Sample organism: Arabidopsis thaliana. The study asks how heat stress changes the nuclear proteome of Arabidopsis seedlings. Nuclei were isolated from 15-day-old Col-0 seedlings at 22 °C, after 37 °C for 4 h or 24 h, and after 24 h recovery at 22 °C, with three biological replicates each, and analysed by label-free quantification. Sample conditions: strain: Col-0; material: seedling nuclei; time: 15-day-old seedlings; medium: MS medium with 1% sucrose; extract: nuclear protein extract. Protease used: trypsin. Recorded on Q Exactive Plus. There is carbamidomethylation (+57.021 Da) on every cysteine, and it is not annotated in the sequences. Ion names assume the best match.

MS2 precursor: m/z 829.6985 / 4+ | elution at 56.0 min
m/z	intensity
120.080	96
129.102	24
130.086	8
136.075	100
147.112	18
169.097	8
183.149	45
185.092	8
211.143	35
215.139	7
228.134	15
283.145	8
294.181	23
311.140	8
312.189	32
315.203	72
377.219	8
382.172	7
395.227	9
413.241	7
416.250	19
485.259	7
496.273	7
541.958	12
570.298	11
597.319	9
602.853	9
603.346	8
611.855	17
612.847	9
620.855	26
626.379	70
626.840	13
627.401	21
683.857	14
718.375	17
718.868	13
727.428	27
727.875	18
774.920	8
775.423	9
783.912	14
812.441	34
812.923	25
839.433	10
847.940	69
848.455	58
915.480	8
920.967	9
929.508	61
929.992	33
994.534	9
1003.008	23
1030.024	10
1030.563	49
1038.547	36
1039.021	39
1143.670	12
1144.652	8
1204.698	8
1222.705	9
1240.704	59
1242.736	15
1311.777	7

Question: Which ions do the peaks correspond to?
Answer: y1 +K at 147.112; y3 +PA at 315.203; y4 +T at 416.250; y6 +PL at 626.379; y7 +T at 727.428; y9 +TT at 929.508; y10 +T at 1030.563; y11 +L at 1143.670; y12 +P at 1240.704; y12++ at 620.855; y13 +A at 1311.777; b7++ at 377.219; b12++ at 570.298; b13++ +L at 626.840; b14++ +N at 683.857; b15+++ +S at 485.259; b16++ +L at 783.912; b17++ +G at 812.441; b17+++ at 541.958; b18++ +A at 847.940; b20++ +YF at 1003.008; b21++ +A at 1038.547; y1-H2O at 129.102; y1-NH3 at 130.086; y12-H2O at 1222.705; y12-H2O++ at 611.855; b15-H2O++ at 718.375; b15-NH3++ at 718.868; b16-H2O++ at 774.920; b16-NH3++ at 775.423; b18-NH3++ at 839.433; b19-NH3++ at 920.967; b21-NH3++ at 1030.024; internal AP at 169.097; internal PL-CO at 183.149; internal PL at 211.143; internal LT at 215.139; internal NL at 228.134; internal PLT-H2O at 294.181; internal PLT at 312.189; internal AYF at 382.172; imm(F) at 120.080; imm(Y) at 136.075

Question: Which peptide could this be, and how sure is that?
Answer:
#1 KIIGFHGSAGGNLNSLGAYFAPLTTTTPLTPAK: 99%

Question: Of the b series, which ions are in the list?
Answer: b7, b12, b13, b14, b15, b16, b17, b18, b20 and b21.

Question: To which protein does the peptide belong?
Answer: PYK10-binding protein 1 (PBP1, O04314), residues 121 to 153; it is shared, with other genes numbering 3.